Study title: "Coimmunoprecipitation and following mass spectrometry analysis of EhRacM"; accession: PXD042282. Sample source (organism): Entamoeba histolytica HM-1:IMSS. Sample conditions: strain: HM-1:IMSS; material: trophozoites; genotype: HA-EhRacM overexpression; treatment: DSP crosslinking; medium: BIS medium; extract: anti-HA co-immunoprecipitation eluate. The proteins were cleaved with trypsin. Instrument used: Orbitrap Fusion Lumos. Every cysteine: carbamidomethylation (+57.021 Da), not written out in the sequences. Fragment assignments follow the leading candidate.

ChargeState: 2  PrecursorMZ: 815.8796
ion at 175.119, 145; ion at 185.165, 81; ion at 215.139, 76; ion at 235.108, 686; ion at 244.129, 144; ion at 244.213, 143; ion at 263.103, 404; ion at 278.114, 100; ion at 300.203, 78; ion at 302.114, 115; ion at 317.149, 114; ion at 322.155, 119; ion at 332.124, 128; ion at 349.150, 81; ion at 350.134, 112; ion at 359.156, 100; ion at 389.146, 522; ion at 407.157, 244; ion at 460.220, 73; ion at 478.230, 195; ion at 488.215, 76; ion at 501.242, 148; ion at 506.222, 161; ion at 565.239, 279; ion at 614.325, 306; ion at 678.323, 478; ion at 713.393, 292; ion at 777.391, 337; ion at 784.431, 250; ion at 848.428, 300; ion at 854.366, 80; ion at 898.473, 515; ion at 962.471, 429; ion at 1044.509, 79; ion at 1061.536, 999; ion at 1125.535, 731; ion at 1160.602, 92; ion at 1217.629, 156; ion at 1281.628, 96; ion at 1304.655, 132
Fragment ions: {"175.12": "y1 +R", "322.16": "y2 +M(ox)", "565.24": "y4 +NE", "678.32": "y5 +L", "777.39": "y6 +V", "848.43": "y7 +A", "962.47": "y8 +N", "1125.54": "y9 +Y", "1281.63": "y11 +GV", "263.10": "b2 +DF", "350.13": "b3 +S", "407.16": "b4 +G", "506.22": "b5 +V", "854.37": "b8 +YNA", "501.24": "y4-64", "614.33": "y5-64", "713.39": "y6-64", "784.43": "y7-64", "898.47": "y8-64", "1061.54": "y9-64", "1160.60": "y10-64", "1217.63": "y11-64", "1304.66": "y12-64", "332.12": "b3-18", "389.15": "b4-18", "488.22": "b5-18", "235.11": "a2", "478.23": "a5", "244.13": "internal SGV", "278.11": "internal YN", "349.15": "internal YNA"}
Peptide: DFSGVYNAVLNEM(ox)R [secure]
Mods: oxidation on M13
Formula: C70H107N19O24S
Share of listed intensity explained: 91%
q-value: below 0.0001
Species: Entamoeba histolytica